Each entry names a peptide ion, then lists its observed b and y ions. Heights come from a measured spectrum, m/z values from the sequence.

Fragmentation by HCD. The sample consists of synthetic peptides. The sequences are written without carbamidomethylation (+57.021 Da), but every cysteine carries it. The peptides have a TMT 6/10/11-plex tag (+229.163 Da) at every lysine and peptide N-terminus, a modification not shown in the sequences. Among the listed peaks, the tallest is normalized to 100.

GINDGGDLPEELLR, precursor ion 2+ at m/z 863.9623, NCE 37
175.119	50	y1
287.192	33	b1
288.203	8	y2
400.276	19	b2
401.287	25	y3
514.319	14	b3
530.330	25	y4
629.346	60	b4
659.372	2	y5
686.367	5	b5
743.389	6	b6
756.425	24	y6
858.415	100	b7
869.509	94	y7
971.500	45	b8
984.536	3	y8
1041.557	3	y9
1068.552	1	b9
1098.579	51	y10
1197.595	8	b10
1213.606	6	y11
1326.637	11	b11
1327.649	13	y12
1439.722	3	b12
1440.733	5	y13

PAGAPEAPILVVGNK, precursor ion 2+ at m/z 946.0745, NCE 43
327.223	5	b1
376.276	27	y1
398.260	52	b2
455.282	100	b3
490.319	9	y2
526.319	72	b4
547.340	26	y3
623.371	4	b5
646.409	17	y4
745.477	7	y5
752.414	45	b6
823.451	36	b7
858.561	5	y6
920.504	4	b8
1033.588	7	b9
1068.698	3	y8
1146.672	3	b10
1365.830	1	y11

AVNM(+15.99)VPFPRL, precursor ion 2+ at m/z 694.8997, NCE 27
301.207	51	b1
385.256	21	y3
400.276	44	b2
514.319	13	b3
629.377	100	y5
661.354	21	b4
728.445	17	y6
760.422	62	b5
989.524	21	y8
1004.544	36	b7
1088.592	19	y9

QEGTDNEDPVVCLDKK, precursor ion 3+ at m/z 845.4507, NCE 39
358.229	37	b1
367.270	74	y2++
376.276	28	y1
424.784	5	y3++
481.326	7	y4++
487.271	32	b2
544.293	15	b3
561.341	17	y5++
610.875	25	y6++
645.341	14	b4
660.410	4	y7++
708.936	100	y8++
733.534	35	y2
760.367	49	b5
766.450	5	y9++
848.561	13	y3
874.410	19	b6
887.992	3	y11++
961.645	10	y4
1003.453	13	b7
1089.062	5	y15++
1118.480	79	b8
1121.675	21	y5
1220.744	10	y6
1314.601	6	b10
1416.865	6	y8

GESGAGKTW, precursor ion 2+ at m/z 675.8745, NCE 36
287.192	23	b1
416.234	80	b2
503.266	38	b3
523.306	95	b7++
560.288	37	b4
573.830	66	b8++
631.325	59	b5
663.403	24	y3
688.346	34	b6
720.424	54	y4
791.461	20	y5
848.483	46	y6
935.515	100	y7
1064.557	18	y8

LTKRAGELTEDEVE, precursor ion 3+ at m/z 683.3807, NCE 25
148.060	86	y1
247.129	57	y2
607.885	10	b7++
779.472	5	b10++
836.985	14	b11++
901.507	100	b12++
951.041	52	b13++

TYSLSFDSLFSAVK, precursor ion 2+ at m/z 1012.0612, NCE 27
331.218	36	b1
376.276	100	y1
475.344	26	y2
494.281	26	b2
546.381	23	y3
581.313	23	b3
633.413	35	y4
694.397	37	b4
780.482	25	y5
781.429	28	b5
893.566	8	y6
928.498	11	b6
980.598	72	y7
1043.525	66	b7
1095.625	14	y8
1130.557	10	b8
1242.693	8	y9
1243.641	16	b9
1329.725	15	y10
1390.709	8	b10
1442.809	6	y11
1477.741	5	b11
1529.841	5	y12
1647.847	6	b13
1692.905	3	y13

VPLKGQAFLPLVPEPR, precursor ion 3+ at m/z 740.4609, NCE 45
175.119	33	y1
272.172	100	y2
329.239	47	b1
426.291	3	b2
448.820	4	b4++
477.331	4	b5++
498.267	20	y4
539.375	3	b3
541.360	21	b6++
576.879	27	b7++
597.336	6	y5
650.413	24	b8++
706.955	8	b9++
710.420	3	y6
755.482	1	b10++
807.472	19	y7
841.004	1	y13++
920.556	3	y8
946.072	2	y15++
1067.625	3	y9
1081.713	1	b6
1138.662	3	y10
1152.750	1	b7
1323.742	3	y12